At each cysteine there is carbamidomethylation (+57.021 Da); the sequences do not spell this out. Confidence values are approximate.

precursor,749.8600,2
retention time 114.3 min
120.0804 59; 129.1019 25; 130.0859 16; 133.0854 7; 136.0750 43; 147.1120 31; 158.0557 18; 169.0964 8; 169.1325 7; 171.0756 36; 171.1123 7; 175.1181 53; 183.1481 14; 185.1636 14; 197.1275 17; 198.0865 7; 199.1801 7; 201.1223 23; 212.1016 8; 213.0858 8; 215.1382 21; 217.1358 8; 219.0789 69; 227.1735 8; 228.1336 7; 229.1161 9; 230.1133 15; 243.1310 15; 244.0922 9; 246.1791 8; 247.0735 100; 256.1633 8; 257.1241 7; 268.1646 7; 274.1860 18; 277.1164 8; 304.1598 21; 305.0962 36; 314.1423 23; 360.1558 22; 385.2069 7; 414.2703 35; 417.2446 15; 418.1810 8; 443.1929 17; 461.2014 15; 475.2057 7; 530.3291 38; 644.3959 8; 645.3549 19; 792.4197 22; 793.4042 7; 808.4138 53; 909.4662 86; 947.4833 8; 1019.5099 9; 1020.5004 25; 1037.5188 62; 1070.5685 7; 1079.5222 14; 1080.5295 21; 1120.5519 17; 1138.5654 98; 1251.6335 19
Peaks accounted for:
175.12	y1 +R
304.16	y2 +E
417.24	y3 +I
530.33	y4 +L
645.35	y5 +D
808.41	y6 +Y
909.47	y7 +T
1037.52	y8 +Q
1138.57	y9 +T
1251.63	y10 +L
247.07	b2 +DM
360.16	b3 +L
461.20	b4 +T
1019.51	y8-H2O
1020.50	y8-NH3
1120.55	y9-H2O
443.19	b4-H2O
219.08	a2
197.13	int. LT-H2O
199.18	int. LI-CO
201.12	int. DL-CO
212.10	int. TQ-H2O
215.14	int. LT
227.17	int. LI
229.12	int. DL
230.11	int. TQ
243.13	int. IE
136.08	Y immonium
Peptide candidates:
1. DMLTQTYDLIER with an M+1 precursor 0.90
Modified residues: none
Elemental formula: C64H104N16O23S
Share of listed intensity explained: 63%
Bonds covered: 10 of 11
Protein: General transcription factor 3C polypeptide 1 (GTF3C1, Q12789)
Order not fixed by the main ion series: D1-M2

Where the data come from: The specimen is from Homo sapiens. Sample conditions: run type: fraction series; strain: HEK293; material: cells; dose: 1 mg peptide; fraction: 01. The enzyme used for digestion was trypsin. Fragmented by HCD.